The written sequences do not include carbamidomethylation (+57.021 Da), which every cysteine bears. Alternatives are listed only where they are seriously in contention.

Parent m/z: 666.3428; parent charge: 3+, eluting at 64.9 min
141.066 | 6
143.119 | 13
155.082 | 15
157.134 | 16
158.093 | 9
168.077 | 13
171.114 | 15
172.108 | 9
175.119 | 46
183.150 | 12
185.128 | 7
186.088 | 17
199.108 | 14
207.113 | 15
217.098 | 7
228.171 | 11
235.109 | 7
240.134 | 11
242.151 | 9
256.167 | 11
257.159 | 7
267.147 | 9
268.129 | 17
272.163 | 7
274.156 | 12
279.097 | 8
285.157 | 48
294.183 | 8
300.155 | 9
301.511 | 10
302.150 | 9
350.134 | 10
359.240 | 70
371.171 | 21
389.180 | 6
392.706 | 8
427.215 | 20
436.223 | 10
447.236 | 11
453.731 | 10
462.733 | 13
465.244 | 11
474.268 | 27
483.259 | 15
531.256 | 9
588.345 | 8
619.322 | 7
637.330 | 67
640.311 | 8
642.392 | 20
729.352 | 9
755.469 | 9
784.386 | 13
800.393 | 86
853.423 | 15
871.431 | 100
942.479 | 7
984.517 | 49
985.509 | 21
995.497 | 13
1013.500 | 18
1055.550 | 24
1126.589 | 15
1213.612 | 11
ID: QGVPTPGFSAALAYYDALR
Match probability: 0.99
Modifications: none
Elemental formula: C92H137N23O27
Intensity explained: 79%
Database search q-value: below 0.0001
Measured neutral mass: 1996.007 Da
Residues the ladder does not order: Q1-G2, P4-T5, P6-G7, A17-L18
Peak assignments: 155.082: internal PG | 157.134: internal AL-CO | 158.093: a2 | 168.077: b2-H2O | 171.114: internal PT-CO | 175.119: y1 | 185.128: internal AL | 186.088: b2 | 199.108: internal PT | 207.113: internal FS-CO | 217.098: internal FS-H2O | 235.109: internal FS | 256.167: internal AAL | 257.159: a3 | 267.147: b3-H2O | 268.129: b3-NH3 | 279.097: internal YD | 285.157: b3 | 300.155: internal DAL | 302.150: internal PGF | 350.134: internal YDA | 359.240: y3 | 389.180: internal PGFS | 427.215: y7-H2O++ | 436.223: y7++ | 465.244: b5-H2O | 474.268: y4 | 483.259: b5 | 531.256: internal PGFSAA | 619.322: b7-H2O | 637.330: b7 | 800.393: y6 | 853.423: b9-H2O | 871.431: b9 | 942.479: b10 | 984.517: y8 | 985.509: a11 | 995.497: b11-H2O | 1013.500: b11 | 1055.550: y9 | 1126.589: b12 | 1213.612: y11

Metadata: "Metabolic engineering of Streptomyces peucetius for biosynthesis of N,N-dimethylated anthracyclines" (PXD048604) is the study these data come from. The sample under study is from Streptomyces peucetius subsp. caesius. Proteolysis was carried out with trypsin. Spectra were acquired by HCD fragmentation; the instrument was Q Exactive HF.